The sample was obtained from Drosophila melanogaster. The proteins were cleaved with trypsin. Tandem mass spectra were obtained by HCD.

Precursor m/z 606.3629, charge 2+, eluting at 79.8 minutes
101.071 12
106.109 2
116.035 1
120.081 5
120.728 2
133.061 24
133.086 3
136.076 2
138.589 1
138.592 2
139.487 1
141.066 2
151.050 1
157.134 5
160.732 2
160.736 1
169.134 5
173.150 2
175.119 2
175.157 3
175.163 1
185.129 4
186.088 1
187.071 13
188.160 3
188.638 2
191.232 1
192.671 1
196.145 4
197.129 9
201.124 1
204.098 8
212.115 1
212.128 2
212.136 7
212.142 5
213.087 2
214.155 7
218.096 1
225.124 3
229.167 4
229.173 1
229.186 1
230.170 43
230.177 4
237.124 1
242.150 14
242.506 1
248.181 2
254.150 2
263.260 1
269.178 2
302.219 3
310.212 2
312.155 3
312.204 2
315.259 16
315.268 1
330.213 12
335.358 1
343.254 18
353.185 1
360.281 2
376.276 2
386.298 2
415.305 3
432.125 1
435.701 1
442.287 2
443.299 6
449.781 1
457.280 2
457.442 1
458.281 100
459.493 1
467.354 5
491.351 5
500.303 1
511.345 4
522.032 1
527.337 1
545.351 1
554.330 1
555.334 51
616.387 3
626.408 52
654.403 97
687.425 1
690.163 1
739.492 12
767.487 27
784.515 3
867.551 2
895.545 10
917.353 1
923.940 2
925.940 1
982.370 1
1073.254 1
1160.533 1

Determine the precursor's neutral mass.
1210.711 Da, which is the difference m/z − 1.00728 multiplied by 2.

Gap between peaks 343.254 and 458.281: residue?
Gap: 115.027 | Match: aspartate (D) | Residue mass: 115.027

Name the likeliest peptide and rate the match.
[TMT6plex]-IDPVIQIAN - firm

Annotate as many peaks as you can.
101.07 is Q immonium | 116.04 is y1-NH3 | 133.06 is y1 | 157.13 is internal-IA-CO | 169.13 is internal-PV-CO | 185.13 is internal-IA | 186.09 is y2-H2O | 187.07 is y2-NH3 | 197.13 is internal-PV | 204.10 is y2 | 213.09 is internal-DP | 214.16 is internal-IQ-CO | 230.17 is cleaved tag | 242.15 is internal-IQ | 310.21 is internal-PVI | 312.16 is internal-DPV | 315.26 is a1 | 343.25 is b1 | 458.28 is b2 | 527.34 is a3 | 555.33 is b3 | 626.41 is a4 | 654.40 is b4 | 739.49 is a5 | 767.49 is b5 | 867.55 is a6 | 895.55 is b6